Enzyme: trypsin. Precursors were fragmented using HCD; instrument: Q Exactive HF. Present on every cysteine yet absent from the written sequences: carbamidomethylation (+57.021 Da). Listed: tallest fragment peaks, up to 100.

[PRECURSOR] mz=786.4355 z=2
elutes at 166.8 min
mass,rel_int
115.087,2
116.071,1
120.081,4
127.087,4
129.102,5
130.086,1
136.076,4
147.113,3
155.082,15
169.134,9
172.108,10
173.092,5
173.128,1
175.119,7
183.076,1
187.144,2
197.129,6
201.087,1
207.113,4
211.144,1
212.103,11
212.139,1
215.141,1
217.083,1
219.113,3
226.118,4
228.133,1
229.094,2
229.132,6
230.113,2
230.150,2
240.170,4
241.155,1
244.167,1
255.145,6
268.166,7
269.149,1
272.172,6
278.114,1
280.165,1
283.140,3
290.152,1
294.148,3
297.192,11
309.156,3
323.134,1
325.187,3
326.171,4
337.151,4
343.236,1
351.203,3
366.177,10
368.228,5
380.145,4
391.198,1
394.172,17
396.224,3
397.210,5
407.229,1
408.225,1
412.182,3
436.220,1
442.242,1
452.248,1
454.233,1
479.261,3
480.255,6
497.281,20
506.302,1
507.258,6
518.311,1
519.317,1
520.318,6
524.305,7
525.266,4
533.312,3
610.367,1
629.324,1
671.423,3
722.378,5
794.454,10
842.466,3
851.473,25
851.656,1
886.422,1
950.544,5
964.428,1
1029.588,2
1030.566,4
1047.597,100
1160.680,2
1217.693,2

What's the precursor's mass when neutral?
Taking the proton mass 1.00728 off the m/z and then multiplying by 2 gives 1570.856 Da.

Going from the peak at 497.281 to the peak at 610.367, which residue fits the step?
Delta = 113.086; match: leucine or isoleucine (L/I) (residue mass 113.084).

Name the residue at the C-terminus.
It is arginine (R).

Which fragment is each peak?
1047.597,y10
851.473,y8
497.281,y4
394.172,b5-H2O
155.082,int. GP
212.103,int. GPG
794.454,y7
169.134,int. PV-CO
524.305,y10++
175.119,y1
268.166,int. PGL
272.172,y2
255.145,y2-NH3
507.258,b6-H2O
480.255,y4-NH3
197.129,int. PV
950.544,y9
173.092,a2
337.151,b4-H2O
226.118,int. PQ
525.266,b6
1030.566,y10-NH3
127.087,int. GP-CO
412.182,b5
283.140,int. AGPG
325.187,int. GPGL
351.203,int. PVGP
1029.588,y10-H2O
1217.693,y12
1160.680,y11
230.113,a3
610.367,y5
183.076,b2-H2O
211.144,int. LP
201.087,b2

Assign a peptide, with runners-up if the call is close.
{"EAGPGLPVGPSLPQPR": "99%"}

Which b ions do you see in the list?
b2, b5 and b6.

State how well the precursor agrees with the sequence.
That is an error of +6.2 ppm, since the calculated m/z is 786.4306.

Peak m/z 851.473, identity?
For m/z 851.473, the assignment is y8: the last 8 residues (GPSLPQPR), charge 1+.